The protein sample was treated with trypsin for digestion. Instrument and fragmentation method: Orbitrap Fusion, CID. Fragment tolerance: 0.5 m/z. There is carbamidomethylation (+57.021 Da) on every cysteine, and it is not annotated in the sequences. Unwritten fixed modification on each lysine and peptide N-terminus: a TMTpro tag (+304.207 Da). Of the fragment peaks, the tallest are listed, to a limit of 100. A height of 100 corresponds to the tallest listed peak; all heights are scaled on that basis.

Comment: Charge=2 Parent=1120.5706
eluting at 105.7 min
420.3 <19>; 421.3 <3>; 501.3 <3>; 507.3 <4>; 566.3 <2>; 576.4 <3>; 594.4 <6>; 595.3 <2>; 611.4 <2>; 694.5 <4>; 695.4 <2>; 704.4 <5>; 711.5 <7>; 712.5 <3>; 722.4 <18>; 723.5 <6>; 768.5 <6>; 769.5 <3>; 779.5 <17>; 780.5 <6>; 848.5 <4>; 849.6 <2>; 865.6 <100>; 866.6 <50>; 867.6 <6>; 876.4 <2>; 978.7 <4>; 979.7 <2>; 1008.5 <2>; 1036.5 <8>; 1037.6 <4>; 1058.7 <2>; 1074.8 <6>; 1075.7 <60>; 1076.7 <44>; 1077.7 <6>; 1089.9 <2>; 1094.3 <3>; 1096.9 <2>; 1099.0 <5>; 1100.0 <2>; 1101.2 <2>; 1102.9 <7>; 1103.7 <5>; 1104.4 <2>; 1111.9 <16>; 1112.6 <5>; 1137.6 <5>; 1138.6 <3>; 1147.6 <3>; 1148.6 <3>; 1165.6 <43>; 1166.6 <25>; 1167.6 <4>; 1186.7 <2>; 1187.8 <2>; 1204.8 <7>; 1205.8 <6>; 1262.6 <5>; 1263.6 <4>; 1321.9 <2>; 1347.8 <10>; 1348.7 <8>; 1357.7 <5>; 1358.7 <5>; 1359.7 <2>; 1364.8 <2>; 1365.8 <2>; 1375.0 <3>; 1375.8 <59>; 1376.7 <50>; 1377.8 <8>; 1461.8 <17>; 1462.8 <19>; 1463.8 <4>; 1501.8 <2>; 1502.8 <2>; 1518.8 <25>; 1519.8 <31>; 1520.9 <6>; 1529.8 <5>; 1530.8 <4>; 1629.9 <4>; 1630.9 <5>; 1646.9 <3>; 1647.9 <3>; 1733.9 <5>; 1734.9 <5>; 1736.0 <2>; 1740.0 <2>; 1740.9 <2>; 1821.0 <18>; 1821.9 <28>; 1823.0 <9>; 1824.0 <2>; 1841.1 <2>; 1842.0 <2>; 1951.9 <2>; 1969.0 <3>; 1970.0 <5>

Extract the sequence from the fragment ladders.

Precursor m/z 1120.5706, charge 2+, neutral mass 2239.127 Da.

y ladder (C-terminus first), start = water + proton (19.018):
y(n) 501.3: +482.3 = an unassigned stretch
y(n) 711.5: +210.2 = a gap consistent with L/I + P
y(n) 768.5: +57.0 = G
y(n) 865.6: +97.1 = P
y(n) 978.7: +113.1 = L/I
y(n) 1075.7: +97.0 = P
y(n) 1204.8: +129.1 = E
y(n) 1364.8: +160.0 = C(+57.02)
y(n) 1461.8: +97.0 = P
y(n) 1518.8: +57.0 = G
y(n) 1646.9: +128.1 = Q
y(n) 1733.9: +87.0 = S
y(n) 1821.0: +87.1 = S
Beyond the last y ion, up to the whole peptide (MH+): 419.1 = D with the terminal +304.21

b ions read from the N-terminal end; the starting point is a proton (1.007):
b1 420.3: +419.3 = D with the terminal +304.21
b2 507.3: +87.0 = S
b3 594.4: +87.1 = S
b4 722.4: +128.0 = Q
b5 779.5: +57.1 = G
b6 876.4: +96.9 = P
b7 1036.5: +160.1 = C(+57.02)
b8 1165.6: +129.1 = E
b9 1262.6: +97.0 = P
b10 1375.8: +113.2 = L/I
b12 1529.8: +154.0 = a gap consistent with G + P
b14 1740.0: +210.2 = a gap consistent with L/I + P
b15 1841.1: +101.1 = T
b16 1969.0: +127.9 = Q
From the last b ion up to MH+ less water: 253.1 = a gap consistent with P + R

Combined: DSSQGPCEPLPG[210.2]TQ[253.1]. These steps give only the mass of each gap. Leu and Ile weigh the same, so both are written L.

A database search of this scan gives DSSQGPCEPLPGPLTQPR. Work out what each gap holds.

- PL: calculated 210.137, observed 210.2
- PR: calculated 253.154, observed 253.1
The peptide's calculated mass is 2239.123 Da.

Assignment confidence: 0.99
Peak annotations:
865.6	y8
1075.7	y10
1375.8	b10
866.6	y8 13C
1376.7	b10 13C
1076.7	y10 13C
1165.6	b8
1166.6	b8 13C
1518.8	y14
1462.8	y13 13C
420.3	b1
1821.0	y17
722.4	b4
779.5	b5
1461.8	y13
1111.9	precursor-H2O(2+)
1347.8	y12-NH3 or a10
1036.5	b7
1204.8	y11
711.5	y6
594.4	b3
723.5	b4 13C
780.5	b5 13C
1205.8	y11 13C
768.5	y7
1734.9	y16 13C
1262.6	b9
704.4	b4-H2O
1733.9	y16
1358.7	b10-NH3
1529.8	b12
1137.6	a8
1357.7	b10-H2O
1263.6	b9 13C
1530.8	b12 13C
1629.9	y15-NH3
507.3	b2
1037.6	b7 13C
978.7	y9
1148.6	b8-NH3
1969.0	b16
1646.9	y15
421.3	b1 13C
1147.6	b8-H2O
576.4	b3-H2O
712.5	y6 13C
1647.9	y15 13C
769.5	y7 13C
501.3	y4
1359.7	b10-NH3 13C
1008.5	a7
876.4	b6
595.3	b3 13C
1841.1	b15
1058.7	y10-NH3
979.7	y9 13C
1186.7	y11-H2O
1842.0	b15 13C
1740.0	b14
1364.8	y12